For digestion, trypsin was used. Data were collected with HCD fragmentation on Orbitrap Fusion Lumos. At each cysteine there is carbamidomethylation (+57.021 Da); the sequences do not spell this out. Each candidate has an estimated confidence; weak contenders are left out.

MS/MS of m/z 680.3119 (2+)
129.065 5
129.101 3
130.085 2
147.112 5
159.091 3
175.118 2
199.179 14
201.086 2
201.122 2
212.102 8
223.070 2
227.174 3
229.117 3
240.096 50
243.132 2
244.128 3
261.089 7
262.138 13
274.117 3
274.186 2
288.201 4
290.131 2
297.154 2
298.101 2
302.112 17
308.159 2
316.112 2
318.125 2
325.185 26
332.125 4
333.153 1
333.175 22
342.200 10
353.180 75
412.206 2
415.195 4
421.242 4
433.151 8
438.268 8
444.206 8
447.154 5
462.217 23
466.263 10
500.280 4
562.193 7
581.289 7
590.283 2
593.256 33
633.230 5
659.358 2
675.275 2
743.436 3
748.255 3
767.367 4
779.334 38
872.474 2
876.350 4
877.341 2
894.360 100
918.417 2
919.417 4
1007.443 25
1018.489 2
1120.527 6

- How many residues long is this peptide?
  A total of 11 residues.

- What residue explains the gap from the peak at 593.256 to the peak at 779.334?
  A gap of 186.078 fits tryptophan (W), residue mass 186.079.

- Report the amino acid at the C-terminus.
  K, lysine.

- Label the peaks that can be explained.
  129.101 is y1-H2O, 130.085 is y1-NH3, 147.112 is y1, 159.091 is immonium W, 199.179 is LI-CO internal, 201.086 is EA internal, 201.122 is ID-CO internal, 212.102 is a2, 223.070 is b2-NH3, 227.174 is LI internal, 229.117 is ID internal, 240.096 is b2, 244.128 is y2-H2O, 261.089 is ME internal, 262.138 is y2, 274.117 is DW-CO internal, 290.131 is WM-CO internal, 298.101 is EAD-H2O internal, 302.112 is DW internal, 316.112 is EAD internal, 318.125 is WM internal, 325.185 is a3, 332.125 is MEA internal, 333.175 is y3, 342.200 is LID internal, 353.180 is b3, 415.195 is IDW internal, 433.151 is DWM internal, 438.268 is a4, 444.206 is y4-H2O, 447.154 is MEAD internal, 462.217 is y4, 466.263 is b4, 562.193 is DWME internal, 581.289 is b5, 593.256 is y5, 767.367 is b6, 779.334 is y6, 876.350 is y7-H2O, 877.341 is y7-NH3, 894.360 is y7, 1007.443 is y8, 1120.527 is y9

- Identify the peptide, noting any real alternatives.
  [-17.0265]-QQLIDWMEADK, probability 0.99

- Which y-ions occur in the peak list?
  y1, y2, y3, y4, y5, y6, y7, y8 and y9.

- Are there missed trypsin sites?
  The peptide contains none.

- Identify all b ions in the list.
  b2, b3, b4, b5 and b6.